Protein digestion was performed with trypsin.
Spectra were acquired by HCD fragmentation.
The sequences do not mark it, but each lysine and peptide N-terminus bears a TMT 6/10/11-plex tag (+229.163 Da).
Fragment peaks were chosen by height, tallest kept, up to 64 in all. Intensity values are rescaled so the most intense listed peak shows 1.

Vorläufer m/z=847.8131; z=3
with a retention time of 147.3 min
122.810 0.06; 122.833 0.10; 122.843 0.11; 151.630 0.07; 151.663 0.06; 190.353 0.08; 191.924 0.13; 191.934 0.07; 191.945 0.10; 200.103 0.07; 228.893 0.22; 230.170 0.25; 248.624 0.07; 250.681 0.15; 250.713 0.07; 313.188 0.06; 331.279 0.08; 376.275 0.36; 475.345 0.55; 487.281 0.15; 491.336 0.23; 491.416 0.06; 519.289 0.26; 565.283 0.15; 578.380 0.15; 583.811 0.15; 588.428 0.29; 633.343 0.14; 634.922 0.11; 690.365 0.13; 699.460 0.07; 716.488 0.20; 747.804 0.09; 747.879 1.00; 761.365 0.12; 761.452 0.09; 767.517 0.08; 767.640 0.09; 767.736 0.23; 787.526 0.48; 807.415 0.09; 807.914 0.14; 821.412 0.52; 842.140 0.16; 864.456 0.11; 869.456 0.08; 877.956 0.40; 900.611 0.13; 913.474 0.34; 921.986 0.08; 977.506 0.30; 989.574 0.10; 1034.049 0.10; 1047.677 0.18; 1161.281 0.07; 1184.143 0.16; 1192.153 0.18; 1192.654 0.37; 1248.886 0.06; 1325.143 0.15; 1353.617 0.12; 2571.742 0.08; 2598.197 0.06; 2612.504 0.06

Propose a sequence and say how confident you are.
1. GYDKDEVNDFLAQIVK	99%

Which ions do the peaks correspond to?
200.103  int AQ
230.170  intact tag
313.188  int LAQ
376.275  y1
475.345  y2
519.289  b5²⁺
565.283  b3
583.811  b6²⁺
588.428  y3
633.343  b7²⁺
690.365  b8²⁺
699.460  y4-NH3
716.488  y4
747.879  b9²⁺
787.526  y5
821.412  b10²⁺
842.140  precursor-NH3³⁺
877.956  b11²⁺
900.611  y6
913.474  b12²⁺
977.506  b13²⁺
1034.049  b14²⁺
1047.677  y7

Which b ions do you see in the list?
b3, b5, b6, b7, b8, b9, b10, b11, b12, b13 and b14.

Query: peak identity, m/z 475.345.
m/z 475.345 = y2; the last 2 residues (VK), charge 1+.

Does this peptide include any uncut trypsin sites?
Cleavage did not occur after K4; the total is 1.

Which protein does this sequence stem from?
Cell division protein DivIVA (CYJ91_02840, A0AAP8J1I0), residues 19 to 34 (shared; other genes: 3).